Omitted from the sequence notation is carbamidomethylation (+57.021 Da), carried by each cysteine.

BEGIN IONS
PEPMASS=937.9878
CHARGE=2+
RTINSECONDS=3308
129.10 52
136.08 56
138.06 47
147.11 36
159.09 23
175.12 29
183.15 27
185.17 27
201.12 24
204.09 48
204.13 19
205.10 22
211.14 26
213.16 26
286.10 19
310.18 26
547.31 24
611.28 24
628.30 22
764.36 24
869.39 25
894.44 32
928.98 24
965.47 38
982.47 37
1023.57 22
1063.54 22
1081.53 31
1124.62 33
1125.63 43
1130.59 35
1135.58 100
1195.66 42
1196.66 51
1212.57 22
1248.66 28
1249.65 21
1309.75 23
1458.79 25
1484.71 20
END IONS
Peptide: EVGNVFVHVLEDAGVYK - 90%
PTMs: none | Cleavages seen: 4 of 16 | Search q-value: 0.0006
Annotated peaks: 129.10 [y1-H2O] | 136.08 [immonium Y] | 147.11 [y1] | 201.12 [a2] | 310.18 [y2] | 628.30 [b6-H2O] | 764.36 [y7-NH3] | 894.44 [y8] | 928.98 [precursor-H2O^2] | 1130.59 [y10]

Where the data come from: Digest: trypsin.